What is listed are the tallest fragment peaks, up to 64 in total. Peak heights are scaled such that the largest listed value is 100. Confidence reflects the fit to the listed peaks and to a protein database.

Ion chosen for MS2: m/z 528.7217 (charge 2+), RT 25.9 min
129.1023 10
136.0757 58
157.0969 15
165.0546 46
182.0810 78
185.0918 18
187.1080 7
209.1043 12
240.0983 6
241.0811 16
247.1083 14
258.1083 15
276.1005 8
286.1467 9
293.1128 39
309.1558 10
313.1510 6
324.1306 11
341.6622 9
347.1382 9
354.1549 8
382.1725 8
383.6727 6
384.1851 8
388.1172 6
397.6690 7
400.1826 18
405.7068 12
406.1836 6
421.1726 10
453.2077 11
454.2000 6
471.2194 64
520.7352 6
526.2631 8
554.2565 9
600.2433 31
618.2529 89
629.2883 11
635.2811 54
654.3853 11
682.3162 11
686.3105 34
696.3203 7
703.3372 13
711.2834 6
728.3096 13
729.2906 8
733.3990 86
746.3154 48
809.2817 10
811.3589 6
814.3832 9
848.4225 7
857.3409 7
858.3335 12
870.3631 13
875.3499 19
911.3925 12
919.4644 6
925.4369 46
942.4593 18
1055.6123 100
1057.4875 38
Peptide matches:
  SPSQAM[Oxidation]QEY (very strong)
Calculated mass: 1055.4230 Da
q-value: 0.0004
Measured neutral mass: 1055.429 Da
Order taken from the database: S1-P2, S3-Q4
Ions assigned:
136.08  imm Y
157.10  a2
182.08  y1
185.09  b2
240.10  int QE-H2O
258.11  int QE
276.10  int M[Oxidation]Q
293.11  y2-H2O
313.15  int PSQ
347.14  int QAM[Oxidation]
382.17  b4-H2O
384.19  int PSQA
400.18  b4
421.17  y3-H2O
453.21  b5-H2O
471.22  b5
554.26  b6-CH4SO
600.24  b6-H2O
618.25  b6
682.32  b7-CH4SO
728.31  b7-H2O
729.29  b7-NH3
746.32  b7
811.36  b8-CH4SO
857.34  b8-H2O
858.33  b8-NH3
875.35  b8
Looks chimeric with: HADPRIQGY, 2+, precursor 528.77. Ions: b2 209.10, b3 324.13, y6 733.40, y7 848.42, y8 919.46

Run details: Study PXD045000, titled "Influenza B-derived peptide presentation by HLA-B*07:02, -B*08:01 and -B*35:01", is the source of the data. Sample species: Homo sapiens. The study identifies influenza B virus peptides presented by HLA-B*07:02, -B*08:01 and -B*35:01, using C1R B-lymphoblastoid cells transfected with each allele, infected with influenza B or left uninfected, and profiling HLA class I immunopeptidomes. This deposit holds the uninfected C1R.B*07:02 and C1R.B*35:01 samples, each split into 9 peptide fraction pools. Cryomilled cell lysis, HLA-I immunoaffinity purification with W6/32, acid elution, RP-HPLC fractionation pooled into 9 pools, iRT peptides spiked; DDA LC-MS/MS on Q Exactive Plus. Recorded for this sample: strain: C1R.B*35:01; material: B-lymphoblastoid cells; genotype: transfected with HLA-B*35:01; treatment: uninfected; extract: HLA class I peptides immunopurified with W6/32 antibody; fraction: pool 9. The workflow contained no protease digestion step.